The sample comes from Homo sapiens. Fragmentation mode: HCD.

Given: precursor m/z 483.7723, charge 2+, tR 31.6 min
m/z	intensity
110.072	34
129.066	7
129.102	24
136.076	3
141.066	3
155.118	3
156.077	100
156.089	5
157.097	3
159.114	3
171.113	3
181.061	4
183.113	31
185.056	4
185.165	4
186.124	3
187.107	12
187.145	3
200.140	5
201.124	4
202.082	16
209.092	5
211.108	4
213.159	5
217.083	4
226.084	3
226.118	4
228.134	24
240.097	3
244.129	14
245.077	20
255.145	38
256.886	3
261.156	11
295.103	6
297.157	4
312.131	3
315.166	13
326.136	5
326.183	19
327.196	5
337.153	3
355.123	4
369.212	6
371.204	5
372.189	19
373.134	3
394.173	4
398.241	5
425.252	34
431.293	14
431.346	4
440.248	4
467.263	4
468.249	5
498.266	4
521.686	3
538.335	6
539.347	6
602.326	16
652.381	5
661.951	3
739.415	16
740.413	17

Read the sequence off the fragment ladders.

The precursor ion at m/z 483.7723 carries charge 2+, so its neutral mass is 965.530 Da.

The y series goes from the C-terminus, and its starting value is water plus a proton (19.018):
y1 156.077: +137.059 = H
y2 255.145: +99.068 = V
y3 326.183: +71.038 = A
y4 425.252: +99.069 = V
y5 538.335: +113.083 = L/I
y6 652.381: +114.046 = N
y7 739.415: +87.034 = S
Delta (MH+ - last y): 227.12 = perhaps A + R, or L/I + N, or Q + V (order unknown)

b ladder from the N-terminus, baseline proton = 1.007:
b? 129.066: +128.059 = perhaps Q, or A + G (order unknown)
b? 228.134: +99.068 = V
b? 315.166: +87.032 = S

So far the sequence reads [128.059 Da]VSNLVAVH, with masses in place of the unread parts. Mass does not tell L from I, so L stands for either.

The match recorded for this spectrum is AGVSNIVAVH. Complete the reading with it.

128.059: AG, 128.059 by calculation
Its calculated mass is 965.529 Da, and the precursor gives 965.530.

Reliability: 0.99
Fragment ions: 110.072 H immonium, 129.066 b2+, 129.102 int. GV-CO, 156.077 y1+, 157.097 int. GV, 159.114 int. VS-CO, 171.113 int. VA, 185.165 int. IV-CO, 187.107 int. VS, 200.140 a3+, 202.082 int. SN, 213.159 int. IV, 226.118 int. GVS-H2O, 228.134 b3+, 244.129 int. GVS, 255.145 y2+, 297.157 b4-H2O+, 315.166 b4+, 326.183 y3+, 398.241 int. NIVA, 425.252 y4+, 538.335 y5+, 652.381 y6+, 739.415 y7+